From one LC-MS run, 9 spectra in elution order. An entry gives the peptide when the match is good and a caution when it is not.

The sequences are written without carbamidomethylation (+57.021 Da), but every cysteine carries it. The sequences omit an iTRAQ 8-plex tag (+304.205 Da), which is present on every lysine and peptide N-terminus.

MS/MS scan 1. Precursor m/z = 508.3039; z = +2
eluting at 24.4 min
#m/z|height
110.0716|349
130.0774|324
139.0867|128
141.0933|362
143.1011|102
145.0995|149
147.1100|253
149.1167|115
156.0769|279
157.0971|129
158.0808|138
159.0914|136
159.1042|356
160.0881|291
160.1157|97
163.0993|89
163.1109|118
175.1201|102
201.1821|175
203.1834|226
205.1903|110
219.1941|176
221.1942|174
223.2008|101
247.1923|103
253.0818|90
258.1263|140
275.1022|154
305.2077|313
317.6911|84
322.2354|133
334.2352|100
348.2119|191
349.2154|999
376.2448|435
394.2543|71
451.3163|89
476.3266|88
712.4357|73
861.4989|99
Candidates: unassigned

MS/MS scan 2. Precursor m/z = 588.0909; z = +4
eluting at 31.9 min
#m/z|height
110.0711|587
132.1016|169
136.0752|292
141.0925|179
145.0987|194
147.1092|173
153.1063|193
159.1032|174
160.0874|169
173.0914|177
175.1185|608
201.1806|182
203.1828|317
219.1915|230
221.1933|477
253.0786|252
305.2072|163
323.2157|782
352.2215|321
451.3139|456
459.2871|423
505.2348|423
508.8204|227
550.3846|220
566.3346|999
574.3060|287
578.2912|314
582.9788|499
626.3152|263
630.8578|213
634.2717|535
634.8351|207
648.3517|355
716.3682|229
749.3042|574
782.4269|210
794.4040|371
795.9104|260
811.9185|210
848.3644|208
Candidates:
- KEDEGQYEVIVK (confidence 65%)
Annotation: 451.3139: y1 | 794.4040: b8^2 | 648.3517: b6^2 | 136.0752: imm(Y) | 550.3846: y2

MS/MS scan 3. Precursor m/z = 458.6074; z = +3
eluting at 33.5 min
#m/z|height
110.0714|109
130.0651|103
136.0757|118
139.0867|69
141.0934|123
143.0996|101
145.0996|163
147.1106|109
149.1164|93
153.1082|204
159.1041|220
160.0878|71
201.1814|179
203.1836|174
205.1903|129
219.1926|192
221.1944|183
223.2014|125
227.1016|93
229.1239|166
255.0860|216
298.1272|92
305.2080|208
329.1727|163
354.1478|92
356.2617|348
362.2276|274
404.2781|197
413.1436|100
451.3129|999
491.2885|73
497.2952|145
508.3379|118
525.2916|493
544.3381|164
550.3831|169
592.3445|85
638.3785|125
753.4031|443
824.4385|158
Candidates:
- GYLDAVK (confidence 85%)
Protein: beta-N-acetylhexosaminidase (C7M84_017251, A0A423SKW6)
Annotation: 451.3129: y1 | 525.2916: b2 | 753.4031: b4 | 362.2276: b1 | 305.2080: tag ion | 550.3831: y2 | 824.4385: b5 | 497.2952: a2 | 638.3785: b3 | 136.0757: imm(Y)

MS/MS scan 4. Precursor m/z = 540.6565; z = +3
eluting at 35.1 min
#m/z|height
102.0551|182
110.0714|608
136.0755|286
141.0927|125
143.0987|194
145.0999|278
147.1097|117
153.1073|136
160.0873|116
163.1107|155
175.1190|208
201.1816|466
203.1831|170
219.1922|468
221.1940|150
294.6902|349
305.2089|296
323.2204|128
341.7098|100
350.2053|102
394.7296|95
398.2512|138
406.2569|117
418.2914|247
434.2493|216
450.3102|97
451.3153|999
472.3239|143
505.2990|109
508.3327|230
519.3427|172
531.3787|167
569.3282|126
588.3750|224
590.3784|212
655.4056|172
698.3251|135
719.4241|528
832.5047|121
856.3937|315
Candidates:
- QRRSAEHK (confidence 35%)
Annotation: 451.3153: y1 | 110.0714: imm(H) | 294.6902: y2^2 | 305.2089: tag ion | 588.3750: y2 | 102.0551: imm(E) | 832.5047: b4 | 350.2053: y3-H2O^2 | 394.7296: y4^2

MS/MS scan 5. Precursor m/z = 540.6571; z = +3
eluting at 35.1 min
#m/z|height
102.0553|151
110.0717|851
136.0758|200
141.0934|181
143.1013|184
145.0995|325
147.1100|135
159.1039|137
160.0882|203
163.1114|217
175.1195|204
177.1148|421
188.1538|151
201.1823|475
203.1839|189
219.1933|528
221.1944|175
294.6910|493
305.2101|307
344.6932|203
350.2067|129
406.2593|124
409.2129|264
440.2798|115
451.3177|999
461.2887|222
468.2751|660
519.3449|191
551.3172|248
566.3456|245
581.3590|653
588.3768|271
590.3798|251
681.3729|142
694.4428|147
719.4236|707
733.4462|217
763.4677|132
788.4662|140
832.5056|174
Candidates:
- QRRSAEHK (confidence 45%)
Annotation: 451.3177: y1 | 110.0717: imm(H) | 294.6910: y2^2 | 305.2101: tag ion | 588.3768: y2 | 832.5056: b4 | 102.0553: imm(E) | 350.2067: y3-H2O^2

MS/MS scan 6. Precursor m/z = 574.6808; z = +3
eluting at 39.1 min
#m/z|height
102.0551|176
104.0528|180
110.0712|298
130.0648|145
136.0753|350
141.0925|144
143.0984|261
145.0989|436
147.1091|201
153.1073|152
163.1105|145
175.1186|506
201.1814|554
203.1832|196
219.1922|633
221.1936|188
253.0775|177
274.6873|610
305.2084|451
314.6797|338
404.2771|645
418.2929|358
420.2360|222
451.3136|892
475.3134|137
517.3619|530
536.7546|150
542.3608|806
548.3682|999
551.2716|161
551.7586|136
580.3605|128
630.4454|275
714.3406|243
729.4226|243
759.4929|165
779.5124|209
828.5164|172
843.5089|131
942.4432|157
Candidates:
- VLIESVDNPK (confidence 80%)
Annotation: 548.3682: y2 | 451.3136: y1 | 404.2771: b1 | 274.6873: y2^2 | 517.3619: b2 | 305.2084: tag ion | 630.4454: b3 | 102.0551: imm(E) | 759.4929: b4

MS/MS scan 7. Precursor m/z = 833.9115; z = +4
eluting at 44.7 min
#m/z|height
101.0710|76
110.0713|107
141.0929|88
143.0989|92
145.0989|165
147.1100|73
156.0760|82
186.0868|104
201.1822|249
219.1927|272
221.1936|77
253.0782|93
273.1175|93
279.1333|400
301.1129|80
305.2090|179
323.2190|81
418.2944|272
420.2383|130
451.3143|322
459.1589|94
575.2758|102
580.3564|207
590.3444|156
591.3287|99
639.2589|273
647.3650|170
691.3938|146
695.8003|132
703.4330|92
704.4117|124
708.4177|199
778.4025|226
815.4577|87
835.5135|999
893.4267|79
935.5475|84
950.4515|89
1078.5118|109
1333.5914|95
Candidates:
- INDMNGQADSLVESGQFDTANIQEK (confidence 90%)
Protein: Spectrin alpha chain (C7M84_018870, A0A3R7LUE4)
Annotation: 451.3143: y1 | 418.2944: b1 | 778.4025: b4 | 580.3564: y2 | 708.4177: y3 | 305.2090: tag ion | 647.3650: b3 | 691.3938: y3-NH3 | 1333.5914: b10-NH3 | 273.1175: internal SGQ | 935.5475: y5 | 101.0710: imm(Q)

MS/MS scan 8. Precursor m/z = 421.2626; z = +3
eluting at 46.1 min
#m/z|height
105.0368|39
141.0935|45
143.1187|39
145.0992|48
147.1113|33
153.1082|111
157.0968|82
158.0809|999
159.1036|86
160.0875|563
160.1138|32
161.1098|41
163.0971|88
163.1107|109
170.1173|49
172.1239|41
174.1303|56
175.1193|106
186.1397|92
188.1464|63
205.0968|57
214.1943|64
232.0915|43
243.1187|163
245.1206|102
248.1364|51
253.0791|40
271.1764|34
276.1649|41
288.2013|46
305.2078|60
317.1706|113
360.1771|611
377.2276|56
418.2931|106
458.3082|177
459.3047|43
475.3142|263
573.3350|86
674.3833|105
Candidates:
- LGITDGLIR (confidence 95%)
Protein: cystathionine gamma-lyase (C7M84_006448, A0A423TEZ4)
Annotation: 475.3142: b2 | 458.3082: y4 | 418.2931: b1 | 175.1193: y1 | 674.3833: y6 | 573.3350: y5 | 288.2013: y2 | 271.1764: y2-NH3

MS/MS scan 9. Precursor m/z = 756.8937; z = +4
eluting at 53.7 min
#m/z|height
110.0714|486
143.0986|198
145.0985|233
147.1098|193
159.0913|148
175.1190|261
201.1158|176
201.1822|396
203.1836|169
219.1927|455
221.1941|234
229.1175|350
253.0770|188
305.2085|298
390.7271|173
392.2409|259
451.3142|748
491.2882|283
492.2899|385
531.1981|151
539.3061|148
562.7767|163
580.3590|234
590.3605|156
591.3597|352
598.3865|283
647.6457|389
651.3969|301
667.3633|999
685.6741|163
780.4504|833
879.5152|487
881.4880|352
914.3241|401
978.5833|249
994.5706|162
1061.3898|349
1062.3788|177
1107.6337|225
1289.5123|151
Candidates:
- SPVTVCGDVHGQFHDLMELFK (confidence 30%)
Annotation: 451.3142: y1 | 110.0714: imm(H) | 647.6457: b15^3 | 598.3865: y2 | 392.2409: b1

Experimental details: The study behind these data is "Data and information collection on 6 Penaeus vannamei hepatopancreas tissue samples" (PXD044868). Species: Penaeus vannamei. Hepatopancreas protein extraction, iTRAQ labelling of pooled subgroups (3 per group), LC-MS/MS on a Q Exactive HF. Sample details: material: hepatopancreas; treatment: white spot syndrome virus infection; time: 12 h post infection. Protease: trypsin. Recorded on Q Exactive HF.